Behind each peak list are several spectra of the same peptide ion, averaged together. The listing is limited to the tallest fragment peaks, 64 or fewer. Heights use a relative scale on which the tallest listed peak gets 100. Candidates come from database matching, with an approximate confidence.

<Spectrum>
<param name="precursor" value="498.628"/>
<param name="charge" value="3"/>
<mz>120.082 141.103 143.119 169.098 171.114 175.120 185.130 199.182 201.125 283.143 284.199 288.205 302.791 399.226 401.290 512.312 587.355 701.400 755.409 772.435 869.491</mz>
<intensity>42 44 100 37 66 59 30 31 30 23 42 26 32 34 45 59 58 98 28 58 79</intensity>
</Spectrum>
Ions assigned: 175.120 [y1], 288.205 [y2], 401.290 [y3], 587.355 [y5], 701.400 [y6], 772.435 [y7], 869.491 [y8], 171.114 [b2], 284.199 [b3], 512.312 [b5], 755.409 [y7-NH3], 143.119 [a2], 141.103 [internal PA-CO], 169.098 [internal PA], 185.130 [internal AL], 283.143 [internal PAN]
Candidate: VALLDIPANGEIIR (confidence 0.99)
Modified residues: none
Bond coverage: 10 of 13
Order taken from the database: V1-A2, L4-D5, G10-E11

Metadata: Source organism: Escherichia coli. MS2 fragmentation method: HCD.